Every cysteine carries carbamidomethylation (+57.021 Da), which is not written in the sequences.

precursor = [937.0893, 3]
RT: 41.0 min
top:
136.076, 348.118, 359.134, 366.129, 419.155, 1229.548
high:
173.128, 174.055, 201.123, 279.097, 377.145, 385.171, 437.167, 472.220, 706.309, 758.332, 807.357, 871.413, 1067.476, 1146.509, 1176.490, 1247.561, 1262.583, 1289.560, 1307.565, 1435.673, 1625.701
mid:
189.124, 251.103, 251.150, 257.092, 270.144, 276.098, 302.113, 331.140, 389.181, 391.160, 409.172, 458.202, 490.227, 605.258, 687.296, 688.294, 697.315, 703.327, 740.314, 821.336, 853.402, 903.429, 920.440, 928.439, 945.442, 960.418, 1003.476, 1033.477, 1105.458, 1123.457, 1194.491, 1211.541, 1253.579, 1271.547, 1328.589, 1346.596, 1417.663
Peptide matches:
- LHDELTGHMLDMYSVM(ox)LTNDNTSR [0.90]
PTMs: oxidation on M16; Calculated mass: 2808.2517 Da; Explained intensity: 23%; Backbone bonds with an ion: 9 of 23; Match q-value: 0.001; Stretches of unproven order: L1-H2, D3-H8, M9-D11, S14-V15, N19-R24
Peaks accounted for: 706.309 y6; 807.357 y7; 920.440 y8; 1067.476 y9; 1253.579 y11; 251.150 b2; 903.429 b8; 1262.583 b11; 697.315 b12++; 688.294 y6-H2O; 1003.476 y9-CH4SO; 1271.547 y22-NH3++; 1625.701 b14-H2O; 136.076 imm Y

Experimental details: Tagged SARS-CoV-2 proteins expressed in human cells, affinity purified with interacting host proteins, digested and analysed by LC-MS/MS on a Q Exactive Plus; results processed with MaxQuant. Enzyme: trypsin. Measurements were performed with Q Exactive Plus as the instrument.